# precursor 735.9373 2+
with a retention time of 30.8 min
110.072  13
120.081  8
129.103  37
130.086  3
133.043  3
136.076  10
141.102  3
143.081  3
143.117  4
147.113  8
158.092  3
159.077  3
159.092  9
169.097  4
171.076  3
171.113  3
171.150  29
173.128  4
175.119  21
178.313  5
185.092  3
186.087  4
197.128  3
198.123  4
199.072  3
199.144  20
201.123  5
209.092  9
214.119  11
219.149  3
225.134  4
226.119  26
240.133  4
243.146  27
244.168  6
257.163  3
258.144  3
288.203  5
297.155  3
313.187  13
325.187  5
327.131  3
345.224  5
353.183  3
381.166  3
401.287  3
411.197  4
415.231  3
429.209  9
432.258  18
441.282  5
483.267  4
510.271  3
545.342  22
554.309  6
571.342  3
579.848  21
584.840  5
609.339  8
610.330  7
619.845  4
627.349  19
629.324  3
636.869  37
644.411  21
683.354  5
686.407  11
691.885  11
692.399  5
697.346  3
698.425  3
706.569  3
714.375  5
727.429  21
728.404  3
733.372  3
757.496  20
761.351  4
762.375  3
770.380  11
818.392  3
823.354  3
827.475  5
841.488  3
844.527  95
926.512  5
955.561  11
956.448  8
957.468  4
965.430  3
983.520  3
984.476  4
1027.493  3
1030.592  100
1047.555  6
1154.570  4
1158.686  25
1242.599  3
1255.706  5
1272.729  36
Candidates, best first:
#1 VVNKE[Carbamidomethyl]SLVISGLR, 90%
Mods: carbamidomethylation on E5 | Mass error: +2.4 ppm | Share of listed intensity explained: 65% | Cleavages seen: 12 of 12 | Taxon: Homo sapiens | Order not shown by the fragments: none
Fragment annotation: 143.117 int. GL-CO, 158.092 y1-NH3, 171.113 int. GL, 171.150 a2, 173.128 int. SL-CO, 175.119 y1, 199.144 b2, 201.123 int. SL, 214.119 int. VN, 240.133 int. ISG-H2O, 243.146 int. NK, 258.144 int. ISG, 288.203 y2, 313.187 b3, 345.224 y3, 411.197 int. NKE[Carbamidomethyl]-H2O, 415.231 y4-NH3, 429.209 int. NKE[Carbamidomethyl], 432.258 y4, 441.282 b4, 545.342 y5, 579.848 y10^2, 609.339 b5-H2O, 627.349 b5, 636.869 y11^2, 644.411 y6, 686.407 y12^2, 697.346 b6-NH3, 714.375 b6, 727.429 parent-NH3^2, 757.496 y7, 844.527 y8, 1030.592 y9, 1158.686 y10, 1255.706 y11-NH3, 1272.729 y11

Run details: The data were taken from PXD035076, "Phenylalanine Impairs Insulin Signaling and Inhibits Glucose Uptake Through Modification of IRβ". Sample organism: Homo sapiens. Sample details: strain: HepG2; material: cells; genotype: ectopic expression of FLAG-tagged insulin receptor; extract: anti-FLAG immunoprecipitation of insulin receptor, on-bead trypsin digest. Digestion enzyme: trypsin. Which instrument and fragmentation? Orbitrap Fusion Lumos and HCD.